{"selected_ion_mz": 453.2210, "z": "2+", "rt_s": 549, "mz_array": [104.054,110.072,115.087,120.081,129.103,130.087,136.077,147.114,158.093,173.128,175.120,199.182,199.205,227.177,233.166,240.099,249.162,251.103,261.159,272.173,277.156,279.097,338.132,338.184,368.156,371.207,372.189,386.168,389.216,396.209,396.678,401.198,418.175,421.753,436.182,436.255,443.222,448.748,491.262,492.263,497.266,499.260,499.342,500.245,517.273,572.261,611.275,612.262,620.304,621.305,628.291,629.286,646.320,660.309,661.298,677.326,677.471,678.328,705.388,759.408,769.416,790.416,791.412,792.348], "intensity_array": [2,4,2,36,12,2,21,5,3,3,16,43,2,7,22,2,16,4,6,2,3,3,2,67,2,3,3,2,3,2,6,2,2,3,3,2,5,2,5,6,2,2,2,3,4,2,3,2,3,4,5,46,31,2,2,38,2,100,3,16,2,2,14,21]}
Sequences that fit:
* LYGEMHR, probability 0.98
Molecular formula: C39H60N12O11S; Calculated monoisotopic mass: 904.4225 Da; Precursor error: +5.4 ppm; Backbone bonds with an ion: 5 of 6; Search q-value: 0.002
Explained peaks: 175.120 = y1 +R, 443.222 = y3 +MH, 572.261 = y4 +E, 629.286 = y5 +G, 792.348 = y6 +Y, 396.678 = y6^2+, 277.156 = b2 +LY, 158.093 = y1-NH3, 611.275 = y5-H2O, 612.262 = y5-NH3, 249.162 = a2, 104.054 = Imm-M, 110.072 = Imm-H, 136.077 = Imm-Y

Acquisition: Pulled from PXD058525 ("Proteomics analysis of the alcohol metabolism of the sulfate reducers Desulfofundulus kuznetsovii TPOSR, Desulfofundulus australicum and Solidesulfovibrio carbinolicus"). For digestion, trypsin was used. MS/MS on Orbitrap Exploris 480, fragmentation by HCD.